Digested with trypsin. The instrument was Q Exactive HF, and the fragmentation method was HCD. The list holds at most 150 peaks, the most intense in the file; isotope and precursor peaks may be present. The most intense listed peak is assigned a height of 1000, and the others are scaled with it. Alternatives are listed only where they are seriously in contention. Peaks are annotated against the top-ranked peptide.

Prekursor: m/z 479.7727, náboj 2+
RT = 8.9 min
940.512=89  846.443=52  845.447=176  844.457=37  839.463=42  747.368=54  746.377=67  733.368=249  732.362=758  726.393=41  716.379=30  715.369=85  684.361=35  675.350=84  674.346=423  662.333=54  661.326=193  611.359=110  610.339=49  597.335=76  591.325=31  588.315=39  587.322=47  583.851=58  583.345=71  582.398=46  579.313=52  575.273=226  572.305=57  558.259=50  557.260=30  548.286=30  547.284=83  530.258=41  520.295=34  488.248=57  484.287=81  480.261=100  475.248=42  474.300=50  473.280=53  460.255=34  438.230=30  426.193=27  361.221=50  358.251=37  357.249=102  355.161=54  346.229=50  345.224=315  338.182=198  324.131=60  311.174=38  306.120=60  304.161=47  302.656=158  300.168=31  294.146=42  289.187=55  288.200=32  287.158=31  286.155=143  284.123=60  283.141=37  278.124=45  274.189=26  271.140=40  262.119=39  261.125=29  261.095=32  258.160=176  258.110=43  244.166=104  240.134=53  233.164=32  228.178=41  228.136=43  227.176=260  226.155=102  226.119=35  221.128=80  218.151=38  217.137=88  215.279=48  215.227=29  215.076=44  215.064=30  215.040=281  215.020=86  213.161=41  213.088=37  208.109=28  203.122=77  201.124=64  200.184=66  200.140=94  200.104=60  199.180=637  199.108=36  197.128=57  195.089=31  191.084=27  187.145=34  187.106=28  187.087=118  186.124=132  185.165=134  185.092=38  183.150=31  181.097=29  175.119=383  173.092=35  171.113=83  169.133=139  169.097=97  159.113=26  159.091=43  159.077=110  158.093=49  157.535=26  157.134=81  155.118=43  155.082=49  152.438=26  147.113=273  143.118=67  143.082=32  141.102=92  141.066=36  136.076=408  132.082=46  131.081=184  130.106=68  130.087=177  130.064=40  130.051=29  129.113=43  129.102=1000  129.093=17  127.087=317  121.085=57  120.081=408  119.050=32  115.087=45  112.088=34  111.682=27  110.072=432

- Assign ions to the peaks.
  {"732.362": "y7", "199.180": "a2", "175.119": "y1", "345.224": "y3", "227.176": "b2", "733.368": "y7 isotope", "661.326": "y6", "845.447": "y8", "547.284": "y5", "200.184": "a2 isotope", "662.333": "y6 isotope", "846.443": "y8 isotope", "346.229": "y3 isotope", "158.093": "y1-NH3", "129.113": "imm R", "530.258": "y5-NH3", "228.178": "b2 isotope", "460.255": "y4", "112.088": "imm R-NH3", "288.200": "y2", "548.286": "y5 isotope"}

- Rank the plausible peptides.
  ILANSDGLR
Confidence: 0.99

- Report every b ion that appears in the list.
  b2.